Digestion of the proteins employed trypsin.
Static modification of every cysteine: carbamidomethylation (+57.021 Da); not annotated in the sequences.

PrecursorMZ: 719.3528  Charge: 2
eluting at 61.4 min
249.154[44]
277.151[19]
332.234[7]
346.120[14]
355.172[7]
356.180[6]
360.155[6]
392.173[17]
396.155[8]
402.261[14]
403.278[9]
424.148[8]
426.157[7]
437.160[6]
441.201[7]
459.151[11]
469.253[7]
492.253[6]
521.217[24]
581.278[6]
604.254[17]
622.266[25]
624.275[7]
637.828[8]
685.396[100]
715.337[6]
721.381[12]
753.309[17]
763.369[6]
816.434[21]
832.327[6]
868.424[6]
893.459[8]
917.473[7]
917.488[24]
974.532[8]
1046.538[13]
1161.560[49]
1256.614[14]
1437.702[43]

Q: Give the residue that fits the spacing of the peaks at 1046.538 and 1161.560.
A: With a residue mass of 115.027, aspartate (D) matches the gap of 115.022.

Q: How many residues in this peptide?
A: It contains 12 residues.

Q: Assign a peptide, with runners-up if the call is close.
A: YIDETMPWALAK, 0.99

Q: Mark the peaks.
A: y6 at 685.396, y10 at 1161.560, a2 at 249.154, parent at 1437.702, b5 at 622.266, b4 at 521.217, y8 at 917.488, y7 at 816.434, b2 at 277.151, b3 at 392.173, b6 at 753.309, b5-H2O at 604.254, internal DET at 346.120, y4 at 402.261, y11-H2O at 1256.614, y9 at 1046.538, y11²⁺ at 637.828, internal PWA at 355.172, y10²⁺ at 581.278

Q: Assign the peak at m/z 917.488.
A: That's y8 at m/z 917.488, in other words the last 8 residues (TMPWALAK), charge 1+.

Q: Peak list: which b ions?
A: b2, b3, b4, b5 and b6.